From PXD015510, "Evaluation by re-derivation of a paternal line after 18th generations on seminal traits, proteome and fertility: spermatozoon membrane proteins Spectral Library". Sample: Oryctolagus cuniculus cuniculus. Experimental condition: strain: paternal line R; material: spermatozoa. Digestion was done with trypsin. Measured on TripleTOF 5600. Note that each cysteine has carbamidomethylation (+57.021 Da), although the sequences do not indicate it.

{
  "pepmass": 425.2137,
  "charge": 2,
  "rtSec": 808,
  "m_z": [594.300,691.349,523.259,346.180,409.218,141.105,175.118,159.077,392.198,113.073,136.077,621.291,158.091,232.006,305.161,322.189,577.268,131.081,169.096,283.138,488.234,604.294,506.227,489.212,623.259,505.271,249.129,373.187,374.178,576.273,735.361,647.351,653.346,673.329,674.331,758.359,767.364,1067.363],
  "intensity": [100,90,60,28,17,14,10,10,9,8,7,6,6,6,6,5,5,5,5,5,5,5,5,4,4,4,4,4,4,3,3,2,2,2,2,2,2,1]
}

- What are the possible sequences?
  GTPANSFR - confident

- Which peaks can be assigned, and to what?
  131.081 is a(2), 158.091 is y(1)-17, 159.077 is b(2), 169.096 is int PA, 175.118 is y(1), 283.138 is int PAN, 305.161 is y(2)-17, 322.189 is y(2), 346.180 is y(6)^2, 392.198 is y(3)-17, 409.218 is y(3), 506.227 is y(4)-17, 523.259 is y(4), 577.268 is y(5)-17, 594.300 is y(5), 674.331 is y(6)-17, 691.349 is y(6)

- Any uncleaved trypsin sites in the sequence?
  None.

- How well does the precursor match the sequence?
  The error is -1.4 ppm, given a calculated m/z of 425.2143.